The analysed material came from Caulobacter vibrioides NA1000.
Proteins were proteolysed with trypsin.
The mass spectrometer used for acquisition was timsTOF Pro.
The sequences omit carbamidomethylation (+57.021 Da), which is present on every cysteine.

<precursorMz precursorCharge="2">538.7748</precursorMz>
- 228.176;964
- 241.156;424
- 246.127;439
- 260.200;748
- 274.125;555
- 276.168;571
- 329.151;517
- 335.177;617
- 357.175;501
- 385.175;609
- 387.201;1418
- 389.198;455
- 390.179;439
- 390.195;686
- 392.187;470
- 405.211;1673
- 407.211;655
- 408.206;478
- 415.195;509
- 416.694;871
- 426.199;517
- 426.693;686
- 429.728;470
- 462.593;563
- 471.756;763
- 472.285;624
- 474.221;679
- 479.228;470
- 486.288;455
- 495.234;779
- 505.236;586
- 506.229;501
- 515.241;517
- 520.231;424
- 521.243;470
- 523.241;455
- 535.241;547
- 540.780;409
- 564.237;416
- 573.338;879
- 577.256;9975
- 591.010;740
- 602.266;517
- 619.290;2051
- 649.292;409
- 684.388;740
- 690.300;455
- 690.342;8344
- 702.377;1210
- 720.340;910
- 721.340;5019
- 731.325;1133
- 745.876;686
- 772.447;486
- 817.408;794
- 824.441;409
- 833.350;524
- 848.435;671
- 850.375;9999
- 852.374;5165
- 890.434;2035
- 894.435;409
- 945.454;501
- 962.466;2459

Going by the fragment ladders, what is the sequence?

The 2+ precursor at m/z 538.7748 corresponds to a neutral mass of 1075.535 Da.

With water plus a proton (19.018) as the starting point, the y ladder from the C-terminus reads:
y2 276.168: +257.150 = possibly E + K, or R + T (order not shown)
y3 405.211: +129.043 = E
y4 520.231: +115.020 = D
y5 577.256: +57.025 = G
y6 690.342: +113.086 = L/I
y7 850.375: +160.033 = C(+57.02)
From the last y ion up to MH+: 226.17 = possibly L/I + L/I

These singly charged ions give only part of the sequence: (226.17 Da)CLGDE(257.150 Da). Any L could be I.

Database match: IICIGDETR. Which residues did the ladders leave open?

The gap of 226.17 is II, calculated 226.168.
The gap of 257.150 is TR, calculated 257.149.
Calculated mass 1075.533 Da; observed 1075.535 Da.

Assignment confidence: almost certain
Fragment assignments: internal IC-CO at 246.127, internal IC at 274.125, y2+ at 276.168, b3+ at 387.201, y3+ at 405.211, y4+ at 520.231, y5+ at 577.256, y6+ at 690.342, y7-NH3+ at 833.350, y7+ at 850.375, y8-H2O+ at 945.454